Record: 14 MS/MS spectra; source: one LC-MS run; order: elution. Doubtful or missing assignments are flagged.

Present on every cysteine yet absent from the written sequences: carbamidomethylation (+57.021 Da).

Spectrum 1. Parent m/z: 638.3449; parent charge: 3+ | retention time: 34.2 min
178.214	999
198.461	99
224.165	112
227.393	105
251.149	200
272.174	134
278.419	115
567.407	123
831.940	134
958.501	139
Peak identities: 272.174 y2 +PR; 831.940 y15²⁺; 251.149 b2 +LH
Peptide: LHATTSTASK(gg)VNTSKPR (35%); LHATTSTASKVNTSK(gg)PR (25%)

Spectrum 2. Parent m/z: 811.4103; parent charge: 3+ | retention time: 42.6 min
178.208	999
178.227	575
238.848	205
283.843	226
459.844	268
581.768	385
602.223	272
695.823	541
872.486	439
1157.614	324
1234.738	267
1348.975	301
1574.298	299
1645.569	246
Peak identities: 872.486 y8; 1157.614 y11 +DVA; 581.768 b9²⁺; 695.823 b11²⁺ +ID
Peptide: K(gg)ESKEEETSIDVAGKPNEVTK (50%); KESK(gg)EEETSIDVAGKPNEVTK (10%)

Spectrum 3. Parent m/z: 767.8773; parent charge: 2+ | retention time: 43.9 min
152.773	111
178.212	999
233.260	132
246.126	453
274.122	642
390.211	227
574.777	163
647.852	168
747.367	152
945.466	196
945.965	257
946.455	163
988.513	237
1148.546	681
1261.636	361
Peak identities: 390.211 y3 +QSR; 988.513 y7; 1148.546 y8 +C; 574.777 y8²⁺; 1261.636 y9 +I; 274.122 b2 +CL; 246.126 a2
Peptide: CLICK(gg)EQVQSR (90%)
Modified residues: a diglycine remnant of ubiquitin on K5 | Chemical formula: C61H107N21O21S2 | Error: +0.6 ppm | Explained intensity: 56% | Bond coverage: 4 of 10 | Taxon: Homo sapiens | Residues whose order the peaks leave open: C1-L2, K5-V8, Q9-R11

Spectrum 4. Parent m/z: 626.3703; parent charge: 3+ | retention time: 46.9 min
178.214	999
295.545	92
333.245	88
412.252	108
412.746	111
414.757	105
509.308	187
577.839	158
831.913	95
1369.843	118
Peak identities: 412.252 y4; 509.308 y5 +P; 577.839 b10²⁺; 412.746 b7-NH3²⁺
Peptide: RGSKGK(gg)LEAIITPPPAK (30%); RGSK(gg)GKLEAIITPPPAK (25%)

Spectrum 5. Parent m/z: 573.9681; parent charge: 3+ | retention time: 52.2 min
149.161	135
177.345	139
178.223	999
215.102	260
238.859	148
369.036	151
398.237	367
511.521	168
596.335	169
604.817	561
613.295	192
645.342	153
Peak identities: 398.237 y4; 596.335 y6 +PT; 604.817 y11²⁺; 215.102 b2 +VD; 613.295 int(PSDK(gg)A)
Peptide: VDSPLPSDK(gg)APTPPGK (90%)
Modified residues: a diglycine remnant of ubiquitin on K9 | Chemical formula: C75H122N20O26 | Error: -0.8 ppm | Explained intensity: 45% | Bond coverage: 4 of 15 | Taxon: Homo sapiens | Residues whose order the peaks leave open: V1-D2, S3-L5, P6-A10, P11-T12, P13-K16

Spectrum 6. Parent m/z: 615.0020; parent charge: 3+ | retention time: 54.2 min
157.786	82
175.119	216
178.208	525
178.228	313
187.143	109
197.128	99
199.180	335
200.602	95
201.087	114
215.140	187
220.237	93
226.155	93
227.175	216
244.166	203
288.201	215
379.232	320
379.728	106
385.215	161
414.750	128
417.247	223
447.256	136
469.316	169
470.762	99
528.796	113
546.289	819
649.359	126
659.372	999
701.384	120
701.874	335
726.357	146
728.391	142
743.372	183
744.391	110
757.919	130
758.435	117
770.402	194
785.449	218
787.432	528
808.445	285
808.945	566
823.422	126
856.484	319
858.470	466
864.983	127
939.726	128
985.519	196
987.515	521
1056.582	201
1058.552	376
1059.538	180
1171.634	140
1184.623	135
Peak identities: 175.119 y1 +R; 288.201 y2 +L; 417.247 y3 +E; 546.289 y4 +E; 659.372 y5 +I; 787.432 y6 +Q; 858.470 y7 +A; 987.515 y8 +E; 1058.552 y9 +A; 1171.634 y10 +L; 757.919 y12²⁺ +TK(gg); 785.449 b6; 856.484 b7 +A; 985.519 b8 +E; 1056.582 b9 +A; 528.796 b9²⁺; 1184.623 b10 +Q; 649.359 b11²⁺ +I; 770.402 y6-NH3; 385.215 y6-H2O²⁺; 201.087 int(AE)
Peptide: KAETK(gg)LAEAQIEELR (70%); K(gg)AETKLAEAQIEELR (30%)
Taxon: Homo sapiens

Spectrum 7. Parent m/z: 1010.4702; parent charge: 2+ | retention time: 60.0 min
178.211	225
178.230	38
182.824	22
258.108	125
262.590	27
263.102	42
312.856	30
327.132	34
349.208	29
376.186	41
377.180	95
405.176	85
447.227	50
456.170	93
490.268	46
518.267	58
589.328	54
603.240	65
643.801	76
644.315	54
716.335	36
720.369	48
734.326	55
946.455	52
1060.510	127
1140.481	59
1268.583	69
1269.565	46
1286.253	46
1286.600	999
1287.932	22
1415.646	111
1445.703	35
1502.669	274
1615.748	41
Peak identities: 589.328 y4; 720.369 y5 +M; 946.455 y7 +PE; 1060.510 y9 +GG; 1286.600 y11 +PE; 643.801 y11²⁺; 1415.646 y12 +E; 1615.748 y14 +LS; 258.108 b3 +AAD; 405.176 b4 +F; 518.267 b5 +L; 734.326 b7 +SE; 1502.669 b15; 1268.583 y11-H2O; 1269.565 y11-NH3; 716.335 b7-H2O; 377.180 a4; 490.268 a5; 263.102 int(DF); 376.186 int(DFL)
Peptide: AADFLSEPEGGPEMAK(gg)EK (99%)
Modified residues: a diglycine remnant of ubiquitin on K16 | Chemical formula: C86H134N22O32S | Error: +0.2 ppm | Explained intensity: 75% | Bond coverage: 10 of 17 | Taxon: Homo sapiens | Residues whose order the peaks leave open: A1-D3, P8-E9, P12-E13, K16-K18

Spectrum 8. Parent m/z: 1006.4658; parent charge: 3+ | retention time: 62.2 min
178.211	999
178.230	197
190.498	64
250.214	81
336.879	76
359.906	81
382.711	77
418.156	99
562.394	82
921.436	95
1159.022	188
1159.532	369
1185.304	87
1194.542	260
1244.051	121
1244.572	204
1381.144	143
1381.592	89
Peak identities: 1159.532 y11; 1159.022 y21²⁺; 1194.542 y22²⁺ +A; 418.156 b3 +WAC
Peptide: WACLVAGGSK(gg)YSEFTSTTSGTGHNQTR (60%)

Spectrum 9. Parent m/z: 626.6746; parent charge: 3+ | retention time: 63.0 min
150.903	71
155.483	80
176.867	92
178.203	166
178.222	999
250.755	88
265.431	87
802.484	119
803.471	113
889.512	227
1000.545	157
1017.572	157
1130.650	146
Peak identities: 802.484 y6; 889.512 y7 +S; 1017.572 y8 +Q; 1130.650 y9 +L; 1000.545 y8-NH3
Peptide: QAFSTAAALQSAK(gg)TQIK (85%)
Modified residues: a diglycine remnant of ubiquitin on K13 | Chemical formula: C81H136N24O27 | Error: +0.7 ppm | Explained intensity: 32% | Bond coverage: 4 of 16 | Taxon: Homo sapiens | Residues whose order the peaks leave open: Q1-A8, A12-K17

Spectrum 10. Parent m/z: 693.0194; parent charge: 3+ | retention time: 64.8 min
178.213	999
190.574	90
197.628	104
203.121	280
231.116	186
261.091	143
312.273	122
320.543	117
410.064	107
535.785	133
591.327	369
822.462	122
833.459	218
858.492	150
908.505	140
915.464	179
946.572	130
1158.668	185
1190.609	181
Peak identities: 591.327 y5; 833.459 y6 +K(gg); 1190.609 y9 +DEL; 231.116 b2 +VM; 915.464 y15-NH3²⁺; 203.121 a2
Peptide: VMETQAQVDELK(gg)GIM(ox)VR (90%)
Modified residues: a diglycine remnant of ubiquitin on K12 and oxidation on M15 | Chemical formula: C86H149N25O30S2 | Error: +1.0 ppm | Explained intensity: 36% | Bond coverage: 4 of 16 | Taxon: Homo sapiens | Residues whose order the peaks leave open: V1-M2, E3-V8, D9-L11, G13-R17

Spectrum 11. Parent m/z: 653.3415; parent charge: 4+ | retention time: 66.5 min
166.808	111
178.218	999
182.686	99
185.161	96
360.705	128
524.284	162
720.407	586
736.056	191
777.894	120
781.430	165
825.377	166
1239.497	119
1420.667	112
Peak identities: 720.407 y6; 360.705 y6²⁺; 781.430 y12²⁺; 825.377 b13²⁺
Peptide: YKDGTELELK(gg)ENDIKPLTSFR (35%); YKDGTELELKENDIK(gg)PLTSFR (15%); YK(gg)DGTELELKENDIKPLTSFR (10%)

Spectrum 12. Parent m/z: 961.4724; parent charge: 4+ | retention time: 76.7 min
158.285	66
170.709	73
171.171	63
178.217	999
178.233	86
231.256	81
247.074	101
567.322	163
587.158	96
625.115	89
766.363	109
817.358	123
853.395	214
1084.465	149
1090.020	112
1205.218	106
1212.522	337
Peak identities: 766.363 y7; 853.395 y8 +S; 1084.465 y10 +CA; 1212.522 y12 +GA; 1090.020 y22²⁺; 247.074 b2 +DM; 817.358 b10; 567.322 int(PQK(gg)V)
Peptide: DMAGASGGVAAPLPQK(gg)VPPTTAVEATVGACASSSTQSTR (60%)

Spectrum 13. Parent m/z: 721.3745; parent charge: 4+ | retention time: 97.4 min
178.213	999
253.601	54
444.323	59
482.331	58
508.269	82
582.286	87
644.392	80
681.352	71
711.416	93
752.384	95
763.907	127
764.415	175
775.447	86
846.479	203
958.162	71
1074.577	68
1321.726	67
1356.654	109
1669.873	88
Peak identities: 444.323 y4; 644.392 y6 +AE; 775.447 y7 +M; 846.479 y8 +A; 1074.577 y10 +EV; 763.907 y16²⁺; 711.416 b6; 1356.654 b12; 764.415 y16²⁺+i
Peptide: AVK(gg)NAIDDGCVVPGAGAVEVAMAEALIK (90%)
Modified residues: a diglycine remnant of ubiquitin on K3 | Chemical formula: C123H208N34O41S2 | Error: +0.4 ppm | Explained intensity: 37% | Bond coverage: 7 of 27 | Taxon: Homo sapiens | Residues whose order the peaks leave open: A1-I6, D7-V12, P13-V18, E19-V20, A23-E24, A25-K28

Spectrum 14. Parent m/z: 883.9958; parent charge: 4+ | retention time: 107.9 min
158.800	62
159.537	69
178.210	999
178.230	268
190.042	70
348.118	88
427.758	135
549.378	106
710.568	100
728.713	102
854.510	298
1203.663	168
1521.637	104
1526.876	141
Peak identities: 854.510 y7; 427.758 y7²⁺; 1203.663 y9 +WY; 1526.876 y12 +PLI; 348.118 b3 +MTD; 549.378 int(PKPLL)
Peptide: MTDLTSSIPKPLLPVGNK(gg)PLIWYPLNLLER (40%); MTDLTSSIPK(gg)PLLPVGNKPLIWYPLNLLER (20%)

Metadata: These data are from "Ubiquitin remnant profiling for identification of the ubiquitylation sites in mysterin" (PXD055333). The origin of the sample is Homo sapiens. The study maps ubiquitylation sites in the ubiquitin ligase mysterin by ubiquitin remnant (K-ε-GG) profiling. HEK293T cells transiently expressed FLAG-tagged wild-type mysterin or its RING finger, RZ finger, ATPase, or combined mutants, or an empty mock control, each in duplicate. Proteolysis was carried out with trypsin. The instrument was Orbitrap Fusion Lumos, and the fragmentation method was HCD.